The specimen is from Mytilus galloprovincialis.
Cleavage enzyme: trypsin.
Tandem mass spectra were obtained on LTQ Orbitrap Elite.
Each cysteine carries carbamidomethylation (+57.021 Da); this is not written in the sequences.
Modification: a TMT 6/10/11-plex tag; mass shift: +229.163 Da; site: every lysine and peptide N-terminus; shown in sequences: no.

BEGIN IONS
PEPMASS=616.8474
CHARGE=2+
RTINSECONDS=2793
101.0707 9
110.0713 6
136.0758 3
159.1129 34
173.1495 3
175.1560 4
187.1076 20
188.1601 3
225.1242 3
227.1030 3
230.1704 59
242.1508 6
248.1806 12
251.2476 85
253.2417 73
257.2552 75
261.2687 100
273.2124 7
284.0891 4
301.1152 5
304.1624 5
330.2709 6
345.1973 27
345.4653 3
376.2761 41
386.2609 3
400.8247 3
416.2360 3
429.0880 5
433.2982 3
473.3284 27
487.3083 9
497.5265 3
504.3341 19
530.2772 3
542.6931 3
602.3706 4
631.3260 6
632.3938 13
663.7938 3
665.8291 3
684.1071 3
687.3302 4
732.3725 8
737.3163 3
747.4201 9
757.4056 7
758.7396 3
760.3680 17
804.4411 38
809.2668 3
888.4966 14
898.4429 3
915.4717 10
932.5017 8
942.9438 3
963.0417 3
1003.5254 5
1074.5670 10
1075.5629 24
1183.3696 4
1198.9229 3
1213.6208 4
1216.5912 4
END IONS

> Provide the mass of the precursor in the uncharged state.
1231.680 Da, calculated as (m/z − 1.00728) × 2.

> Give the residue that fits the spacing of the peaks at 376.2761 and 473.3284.
The residue matching the gap of 97.0523 is proline (P), residue mass 97.0528.

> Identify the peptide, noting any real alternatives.
1. N[+0.9840]ANTEPK | confident

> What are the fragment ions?
376.2761 (y1); 473.3284 (y2); 602.3706 (y3); 888.4966 (y6); 345.1973 (b1); 416.2360 (b2); 530.2772 (b3); 631.3260 (b4); 760.3680 (b5); 732.3725 (a5); 230.1704 (cleaved tag)

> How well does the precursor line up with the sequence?
-0.9 ppm, based on a calculated m/z of 616.8480.

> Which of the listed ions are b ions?
b1, b2, b3, b4 and b5.

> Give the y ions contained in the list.
y1, y2, y3 and y6.